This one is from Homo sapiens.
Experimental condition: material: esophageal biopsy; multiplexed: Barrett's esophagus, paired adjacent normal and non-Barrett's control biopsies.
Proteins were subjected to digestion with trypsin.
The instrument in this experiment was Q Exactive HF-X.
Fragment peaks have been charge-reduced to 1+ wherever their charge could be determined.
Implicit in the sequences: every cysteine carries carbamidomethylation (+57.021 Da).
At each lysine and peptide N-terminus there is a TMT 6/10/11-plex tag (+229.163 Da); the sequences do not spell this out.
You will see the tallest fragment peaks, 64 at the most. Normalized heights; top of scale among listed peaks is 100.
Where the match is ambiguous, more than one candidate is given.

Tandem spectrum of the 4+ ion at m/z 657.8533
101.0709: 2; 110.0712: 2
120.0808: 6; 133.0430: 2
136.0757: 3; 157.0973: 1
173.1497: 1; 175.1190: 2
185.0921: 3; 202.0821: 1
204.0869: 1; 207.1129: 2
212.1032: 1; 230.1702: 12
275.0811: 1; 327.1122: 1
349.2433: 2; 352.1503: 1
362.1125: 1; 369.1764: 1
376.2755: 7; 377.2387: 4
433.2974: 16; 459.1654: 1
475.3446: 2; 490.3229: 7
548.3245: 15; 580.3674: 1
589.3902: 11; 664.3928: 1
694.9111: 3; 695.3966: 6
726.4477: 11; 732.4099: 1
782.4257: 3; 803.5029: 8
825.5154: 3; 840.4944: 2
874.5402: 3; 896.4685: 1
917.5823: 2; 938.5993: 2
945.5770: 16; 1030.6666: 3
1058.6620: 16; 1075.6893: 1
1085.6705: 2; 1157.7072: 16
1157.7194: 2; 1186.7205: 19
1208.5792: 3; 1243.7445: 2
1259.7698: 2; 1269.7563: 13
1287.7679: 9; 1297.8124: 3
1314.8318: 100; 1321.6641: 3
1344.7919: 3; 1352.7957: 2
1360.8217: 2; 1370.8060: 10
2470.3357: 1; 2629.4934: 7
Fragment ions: 376.2755 (y1 +K), 433.2974 (y2 +G), 548.3245 (y3 +D), 695.3966 (y4 +F), 782.4257 (y5 +S), 896.4685 (y6 +N), 803.5029 (b3 +TKD), 874.5402 (b4 +A), 945.5770 (b5 +A), 1058.6620 (b6 +I), 1186.7205 (b7 +Q), 1287.7679 (b8 +T), 694.9111 (b9++ +T), 1269.7563 (b8-H2O), 1370.8060 (b9-H2O), 917.5823 (a5), 1030.6666 (a6), 1259.7698 (a8), 362.1125 (int. SCN), 459.1654 (int. PSCN), 101.0709 (immonium Q), 120.0808 (immonium F), 133.0430 (immonium C(cam)), 230.1702 (cleaved tag)
Call: TKDAAIQTTPSCNSFDGK (secure, 99%)
Modifications: only the fixed ones | Calculated monoisotopic mass: 2627.3834 Da | Precursor error: +0.3 ppm | Bond coverage: 13 of 17 | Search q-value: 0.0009 | Protein: Cordon-bleu protein-like 1 (COBLL1, Q53SF7) | Position in protein: 599-616 | Taxon: Homo sapiens